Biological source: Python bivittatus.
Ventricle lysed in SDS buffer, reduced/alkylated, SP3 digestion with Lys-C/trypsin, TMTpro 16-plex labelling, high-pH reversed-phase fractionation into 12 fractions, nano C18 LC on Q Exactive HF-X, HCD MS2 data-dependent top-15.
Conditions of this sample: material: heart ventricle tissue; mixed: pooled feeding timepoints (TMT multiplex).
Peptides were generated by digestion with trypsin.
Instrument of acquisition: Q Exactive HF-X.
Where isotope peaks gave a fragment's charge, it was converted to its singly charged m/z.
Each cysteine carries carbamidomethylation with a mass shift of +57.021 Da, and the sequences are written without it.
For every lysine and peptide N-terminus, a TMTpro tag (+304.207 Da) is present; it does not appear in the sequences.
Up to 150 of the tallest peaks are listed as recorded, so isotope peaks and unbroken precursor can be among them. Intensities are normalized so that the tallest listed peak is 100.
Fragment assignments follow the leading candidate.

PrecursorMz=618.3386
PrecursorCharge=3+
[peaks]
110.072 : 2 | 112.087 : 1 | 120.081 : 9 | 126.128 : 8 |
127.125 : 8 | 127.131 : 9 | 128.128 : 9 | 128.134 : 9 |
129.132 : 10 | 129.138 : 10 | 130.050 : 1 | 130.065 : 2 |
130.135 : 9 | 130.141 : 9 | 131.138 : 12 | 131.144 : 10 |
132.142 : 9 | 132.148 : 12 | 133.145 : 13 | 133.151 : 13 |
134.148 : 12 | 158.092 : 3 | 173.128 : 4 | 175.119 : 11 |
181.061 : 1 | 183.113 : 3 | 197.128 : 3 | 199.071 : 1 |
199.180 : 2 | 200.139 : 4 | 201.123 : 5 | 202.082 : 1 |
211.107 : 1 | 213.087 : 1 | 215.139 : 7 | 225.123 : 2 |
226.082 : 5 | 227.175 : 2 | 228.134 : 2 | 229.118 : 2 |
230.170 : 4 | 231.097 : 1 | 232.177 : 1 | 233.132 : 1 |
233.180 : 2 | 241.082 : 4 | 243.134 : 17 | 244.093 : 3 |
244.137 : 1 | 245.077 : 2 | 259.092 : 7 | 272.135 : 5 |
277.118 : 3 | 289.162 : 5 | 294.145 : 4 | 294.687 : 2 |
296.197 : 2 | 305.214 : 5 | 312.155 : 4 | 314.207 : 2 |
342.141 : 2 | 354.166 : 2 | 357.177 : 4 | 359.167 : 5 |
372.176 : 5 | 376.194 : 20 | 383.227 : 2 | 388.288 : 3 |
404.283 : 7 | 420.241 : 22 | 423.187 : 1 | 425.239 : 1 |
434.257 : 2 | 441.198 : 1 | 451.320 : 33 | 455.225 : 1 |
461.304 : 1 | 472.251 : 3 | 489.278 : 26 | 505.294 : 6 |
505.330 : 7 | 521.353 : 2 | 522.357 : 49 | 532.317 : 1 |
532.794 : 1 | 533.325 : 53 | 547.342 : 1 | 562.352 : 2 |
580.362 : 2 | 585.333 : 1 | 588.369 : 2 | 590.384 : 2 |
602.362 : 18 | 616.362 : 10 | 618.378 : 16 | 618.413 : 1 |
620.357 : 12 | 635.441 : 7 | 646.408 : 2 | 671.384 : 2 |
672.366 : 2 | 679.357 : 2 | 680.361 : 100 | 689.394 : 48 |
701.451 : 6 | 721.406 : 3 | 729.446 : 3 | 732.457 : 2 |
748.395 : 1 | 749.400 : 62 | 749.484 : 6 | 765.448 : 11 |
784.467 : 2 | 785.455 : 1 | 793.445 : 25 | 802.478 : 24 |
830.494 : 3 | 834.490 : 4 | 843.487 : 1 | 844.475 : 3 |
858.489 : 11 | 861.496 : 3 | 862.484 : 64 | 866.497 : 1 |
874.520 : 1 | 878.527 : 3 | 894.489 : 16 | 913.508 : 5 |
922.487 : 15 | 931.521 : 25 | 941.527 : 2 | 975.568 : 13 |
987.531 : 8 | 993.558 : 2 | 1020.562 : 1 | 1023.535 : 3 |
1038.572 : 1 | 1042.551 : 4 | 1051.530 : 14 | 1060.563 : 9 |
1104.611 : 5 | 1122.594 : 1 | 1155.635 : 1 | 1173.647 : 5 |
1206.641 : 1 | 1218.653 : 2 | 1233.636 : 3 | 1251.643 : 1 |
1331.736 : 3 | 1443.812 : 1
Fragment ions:
175.12 → y1+ +R
289.16 → y2+ +N
376.19 → y3+ +S
489.28 → y4+ +L
602.36 → y5+ +L
689.39 → y6+ +S
802.48 → y7+ +L
931.52 → y8+ +E
1060.56 → y9+ +E
1173.65 → y10+ +L
420.24 → b1+ +D
533.33 → b2+ +I
680.36 → b3+ +M[Oxidation]
793.45 → b4+ +L
922.49 → b5+ +E
1051.53 → b6+ +E
1251.64 → b8+ +LS
158.09 → y1-NH3+
272.14 → y2-NH3+
359.17 → y3-NH3+
472.25 → y4-NH3+
585.33 → y5-NH3+
671.38 → y6-H2O+
672.37 → y6-NH3+
784.47 → y7-H2O+
785.46 → y7-NH3+
913.51 → y8-H2O+
1042.55 → y9-H2O+
1155.64 → y10-H2O+
616.36 → b3-CH4SO+
729.45 → b4-CH4SO+
858.49 → b5-CH4SO+
987.53 → b6-CH4SO+
1233.64 → b8-H2O+
505.33 → a2+
765.45 → a4+
894.49 → a5+
1023.54 → a6+
173.13 → LS-CO internal
183.11 → LS-H2O internal
199.18 → LL-CO internal
201.12 → LS internal
202.08 → SN internal
215.14 → LE-CO internal
225.12 → LE-H2O internal
227.18 → LL internal
231.10 → EE-CO internal
241.08 → EE-H2O internal
243.13 → LE internal
259.09 → EE internal
296.20 → LSL-H2O internal
314.21 → LSL internal
354.17 → LEE-H2O internal
372.18 → LEE internal
112.09 → immonium R-NH3
305.21 → cleaved tag
126.13 → tag reporter
127.13 → tag reporter
127.13 → tag reporter
128.13 → tag reporter
128.13 → tag reporter
129.13 → tag reporter
129.14 → tag reporter
130.14 → tag reporter
130.14 → tag reporter
131.14 → tag reporter
131.14 → tag reporter
132.14 → tag reporter
132.15 → tag reporter
133.15 → tag reporter
133.15 → tag reporter
134.15 → tag reporter
244.14 → LE internal isotope
Likeliest peptide: DIM[Oxidation]LEELSLLSNR
P(correct): 99%
Molecular formula: C73[13C]7H138N18[15N]2O27S; Calculated mass: 1851.9937 Da; Precursor mass error: +0.2 ppm; Backbone bonds with an ion: 12 of 12; Protein: Myozenin-2 (MYOZ2, A0A9F2R268); Residues: 41-53; Species: Python bivittatus; Residues the ladder does not order: none